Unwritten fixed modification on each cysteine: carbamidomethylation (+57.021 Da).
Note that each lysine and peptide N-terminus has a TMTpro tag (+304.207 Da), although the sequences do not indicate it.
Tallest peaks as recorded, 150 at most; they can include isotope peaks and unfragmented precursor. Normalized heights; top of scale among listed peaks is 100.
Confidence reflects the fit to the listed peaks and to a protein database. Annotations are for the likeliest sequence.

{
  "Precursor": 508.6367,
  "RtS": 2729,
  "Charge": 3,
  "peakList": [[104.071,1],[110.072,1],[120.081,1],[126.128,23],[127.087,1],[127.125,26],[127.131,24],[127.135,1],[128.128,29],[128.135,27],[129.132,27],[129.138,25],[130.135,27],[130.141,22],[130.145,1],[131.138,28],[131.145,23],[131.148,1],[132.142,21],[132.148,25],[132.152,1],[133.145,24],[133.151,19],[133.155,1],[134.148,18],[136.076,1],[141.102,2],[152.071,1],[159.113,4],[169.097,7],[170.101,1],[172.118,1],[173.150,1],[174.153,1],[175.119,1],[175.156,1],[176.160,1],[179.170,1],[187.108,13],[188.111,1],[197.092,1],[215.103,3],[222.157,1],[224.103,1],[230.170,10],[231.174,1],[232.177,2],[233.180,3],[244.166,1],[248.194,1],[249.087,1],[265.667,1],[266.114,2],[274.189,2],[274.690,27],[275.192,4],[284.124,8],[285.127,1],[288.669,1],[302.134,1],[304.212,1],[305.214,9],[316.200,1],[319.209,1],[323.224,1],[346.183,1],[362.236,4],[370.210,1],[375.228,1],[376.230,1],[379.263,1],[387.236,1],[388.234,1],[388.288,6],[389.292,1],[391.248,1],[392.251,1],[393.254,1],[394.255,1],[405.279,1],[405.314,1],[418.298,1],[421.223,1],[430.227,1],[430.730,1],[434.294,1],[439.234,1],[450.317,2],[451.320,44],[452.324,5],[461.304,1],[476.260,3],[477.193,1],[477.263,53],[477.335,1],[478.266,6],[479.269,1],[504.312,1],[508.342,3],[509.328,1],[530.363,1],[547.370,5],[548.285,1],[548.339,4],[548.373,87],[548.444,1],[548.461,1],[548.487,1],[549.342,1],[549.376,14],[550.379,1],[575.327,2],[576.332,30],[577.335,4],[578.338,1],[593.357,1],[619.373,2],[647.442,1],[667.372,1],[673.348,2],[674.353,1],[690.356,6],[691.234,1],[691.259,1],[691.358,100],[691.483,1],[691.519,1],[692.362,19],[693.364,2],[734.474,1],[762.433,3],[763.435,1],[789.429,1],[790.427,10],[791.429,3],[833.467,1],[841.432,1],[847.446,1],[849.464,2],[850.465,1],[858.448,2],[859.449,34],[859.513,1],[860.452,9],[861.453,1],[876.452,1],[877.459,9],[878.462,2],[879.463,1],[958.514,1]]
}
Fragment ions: 451.320 (y1+), 548.373 (y2+), 274.690 (y2++), 647.442 (y3+), 734.474 (y4+), 362.236 (b1+), 477.263 (b2+), 576.332 (b3+), 691.358 (b4+), 790.427 (b5+), 877.459 (b6+), 434.294 (y1-NH3+), 530.363 (y2-H2O+), 673.348 (b4-H2O+), 859.449 (b6-H2O+), 958.514 (b7-H2O+), 548.339 (a3+), 762.433 (a5+), 849.464 (a6+), 159.113 (internal VS-CO), 169.097 (internal VS-H2O), 187.108 (internal VS), 215.103 (internal DV), 284.124 (internal DVS-H2O), 302.134 (internal DVS), 305.214 (intact tag), 126.128 (reporter), 127.125 (reporter), 127.131 (reporter), 127.135 (reporter), 128.128 (reporter), 128.135 (reporter), 129.132 (reporter), 129.138 (reporter), 130.135 (reporter), 130.141 (reporter), 130.145 (reporter), 131.138 (reporter), 131.145 (reporter), 131.148 (reporter), 132.142 (reporter), 132.148 (reporter), 132.152 (reporter), 133.145 (reporter), 133.151 (reporter), 133.155 (reporter), 134.148 (reporter), 170.101 (internal VS-H2O isotope), 188.111 (internal VS isotope), 275.192 (y2++ isotope), 285.127 (internal DVS-H2O isotope), 452.324 (y1+ isotope), 478.266 (b2+ isotope), 479.269 (b2+ 2nd isotope), 577.335 (b3+ isotope), 578.338 (b3+ 2nd isotope), 674.353 (b4-H2O+ isotope), 692.362 (b4+ isotope), 693.364 (b4+ 2nd isotope), 763.435 (a5+ isotope), 791.429 (b5+ isotope), 850.465 (a6+ isotope), 860.452 (b6-H2O+ isotope), 861.453 (b6-H2O+ 2nd isotope), 878.462 (b6+ isotope), 879.463 (b6+ 2nd isotope)
Shortlist:
  GDVDVSVPK, almost certain, 99%
Elemental formula: C55[13C]14H116N12[15N]4O21 | Precursor error: +2.0 ppm | Bond coverage: 8 of 8 | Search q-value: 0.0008 | Source protein: Neuroblast differentiation-associated protein AHNAK (AHNAK, Q09666) | Protein's organism: Homo sapiens | Stretches of unproven order: none

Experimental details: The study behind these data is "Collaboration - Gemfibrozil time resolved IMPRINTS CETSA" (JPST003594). The sample is from Homo sapiens. Sample conditions: strain: PC3; fraction: 7. The proteins had been digested by trypsin. Fragment spectra were generated by HCD and measured on Q Exactive.